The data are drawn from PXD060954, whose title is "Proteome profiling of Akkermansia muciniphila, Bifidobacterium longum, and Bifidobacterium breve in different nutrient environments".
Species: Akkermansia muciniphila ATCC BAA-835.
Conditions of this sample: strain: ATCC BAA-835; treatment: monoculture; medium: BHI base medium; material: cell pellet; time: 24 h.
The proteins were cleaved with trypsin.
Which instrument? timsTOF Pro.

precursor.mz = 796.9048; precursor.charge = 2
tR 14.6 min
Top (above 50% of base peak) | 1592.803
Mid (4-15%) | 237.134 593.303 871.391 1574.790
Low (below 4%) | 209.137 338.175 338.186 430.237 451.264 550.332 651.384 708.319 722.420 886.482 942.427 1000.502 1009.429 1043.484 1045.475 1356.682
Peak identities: 209.137 = a2+, 237.134 = b2+, 338.186 = b3+, 430.237 = y4+, 451.264 = b4+, 550.332 = b5+, 593.303 = y5+, 651.384 = b6+, 708.319 = y6+, 722.420 = b7+, 871.391 = y7+, 942.427 = y8+, 1000.502 = b9+, 1043.484 = y9+, 1356.682 = y12+, 1592.803 = precursor+
Call: HVTLVTAYDYPTGR
Confidence: 99%
Could also be: nothing close
Formula: C72H109N19O22; Monoisotopic mass: 1591.7995 Da; Mass error: -2.8 ppm; Share of listed intensity explained: 92%; Cleavages seen: 9 of 13; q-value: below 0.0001; Neutral mass: 1591.795 Da